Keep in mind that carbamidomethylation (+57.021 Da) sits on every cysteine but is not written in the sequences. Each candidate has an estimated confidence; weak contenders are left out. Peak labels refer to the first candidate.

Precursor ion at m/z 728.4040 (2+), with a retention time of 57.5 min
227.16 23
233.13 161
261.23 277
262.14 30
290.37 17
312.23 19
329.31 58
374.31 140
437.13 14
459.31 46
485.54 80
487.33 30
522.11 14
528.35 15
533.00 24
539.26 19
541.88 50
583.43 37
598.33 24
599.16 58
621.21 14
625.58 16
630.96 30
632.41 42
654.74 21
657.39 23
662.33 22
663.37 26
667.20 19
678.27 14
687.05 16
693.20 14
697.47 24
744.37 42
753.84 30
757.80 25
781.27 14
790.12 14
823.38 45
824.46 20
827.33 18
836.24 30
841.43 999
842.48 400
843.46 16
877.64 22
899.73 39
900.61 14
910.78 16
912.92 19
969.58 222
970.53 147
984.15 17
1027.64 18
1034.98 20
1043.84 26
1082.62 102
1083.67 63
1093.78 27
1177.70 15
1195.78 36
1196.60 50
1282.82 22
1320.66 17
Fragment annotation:
657.39,y5
744.37,y6
841.43,y7
969.58,y8
485.54,y8 2+
1082.62,y9
541.88,y9 2+
1195.78,y10
261.23,b2
374.31,b3
487.33,b4
823.38,y7-H2O
233.13,a2
459.31,a4
842.48,y7 isotope
970.53,y8 isotope
1083.67,y9 isotope
Putative peptide: LFIIKPSGFYDR
Reliability: 0.99
Molecular formula: C71H106N16O17; Matched intensity: 72%; Backbone bonds with an ion: 6 of 11; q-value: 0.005; Protein's organism: Sus scrofa; Residues the ladder does not order: L1-F2, G8-R12

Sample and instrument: This sample is of Sus scrofa domesticus origin. Conditions of this sample: strain: Pietrain; material: ejaculated spermatozoa; health: mature fertile; fraction: gel band 17; extract: SDS extraction, SDS-PAGE in-gel tryptic digest. The digestion used trypsin. Acquisition: CID on LTQ Orbitrap Velos. Fragment masses are of low resolution, good to about 0.5 m/z.